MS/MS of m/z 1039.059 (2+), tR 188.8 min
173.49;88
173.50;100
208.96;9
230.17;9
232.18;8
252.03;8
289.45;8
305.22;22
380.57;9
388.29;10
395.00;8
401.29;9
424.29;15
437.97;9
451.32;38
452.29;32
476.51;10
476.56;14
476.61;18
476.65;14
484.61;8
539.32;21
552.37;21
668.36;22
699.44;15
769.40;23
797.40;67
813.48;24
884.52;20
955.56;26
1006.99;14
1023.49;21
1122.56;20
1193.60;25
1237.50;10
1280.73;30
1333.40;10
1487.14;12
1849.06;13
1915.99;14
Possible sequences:
1. [TMTpro]-FSEEPEVAANFTK[TMTpro], probability 99%
Modifications: a TMTpro tag on the N-terminus and a TMTpro tag on K13; Chemical formula: C82[13C]14H147N17[15N]4O29; Intensity explained: 52%; Bonds covered: 11 of 12; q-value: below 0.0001; Taxon: Mus musculus; Order not shown by the fragments: P5-E6
Fragment matches: 451.32: y1 | 552.37: y2 | 699.44: y3 | 813.48: y4 | 884.52: y5 | 955.56: y6 | 1280.73: y9 | 452.29: b1 | 539.32: b2 | 668.36: b3 | 797.40: b4 | 1023.49: b6 | 1122.56: b7 | 1193.60: b8 | 424.29: a1 | 769.40: a4 | 305.22: cleaved tag

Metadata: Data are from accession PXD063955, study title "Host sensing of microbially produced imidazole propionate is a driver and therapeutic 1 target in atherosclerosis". Sample: Mus musculus. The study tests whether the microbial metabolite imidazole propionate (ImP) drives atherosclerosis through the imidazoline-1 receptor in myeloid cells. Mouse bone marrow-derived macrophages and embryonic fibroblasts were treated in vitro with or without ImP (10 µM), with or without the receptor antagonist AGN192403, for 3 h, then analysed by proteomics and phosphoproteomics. Proteolysis: trypsin. Mass spectrometer: Orbitrap Fusion. Fragmentation method: HCD.